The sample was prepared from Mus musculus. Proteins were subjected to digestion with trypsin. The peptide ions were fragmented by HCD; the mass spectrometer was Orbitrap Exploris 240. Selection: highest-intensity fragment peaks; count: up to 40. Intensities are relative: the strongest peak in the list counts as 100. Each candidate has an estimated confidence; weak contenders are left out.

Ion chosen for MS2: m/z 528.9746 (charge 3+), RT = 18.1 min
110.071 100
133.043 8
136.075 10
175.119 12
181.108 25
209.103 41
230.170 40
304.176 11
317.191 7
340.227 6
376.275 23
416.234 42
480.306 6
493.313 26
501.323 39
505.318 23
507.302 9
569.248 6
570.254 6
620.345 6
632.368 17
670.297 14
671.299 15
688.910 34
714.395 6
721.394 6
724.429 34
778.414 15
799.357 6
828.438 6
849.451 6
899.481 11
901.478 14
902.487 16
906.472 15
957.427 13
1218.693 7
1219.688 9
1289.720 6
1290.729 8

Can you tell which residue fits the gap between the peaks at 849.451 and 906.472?
The spacing of 57.021 matches glycine (G), whose residue mass is 57.021.

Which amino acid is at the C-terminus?
K, that is, lysine.

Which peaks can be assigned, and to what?
376.275: y1 +K[+229.1629]
505.318: y2 +E
620.345: y3 +D
721.394: y4 +T
778.414: y5 +G
849.451: y6 +A
906.472: y7 +G
632.368: y8^2 +K[+229.1629]
688.910: y9^2 +L
724.429: y10^2 +A
209.103: b2 +HA
340.227: b4^2 +LK[+229.1629]
304.176: b3-H2O
181.108: a2
110.071: imm(H)
230.170: tag ion

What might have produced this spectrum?
1. HALK[+229.1629]GAGTDEK[+229.1629] [0.99]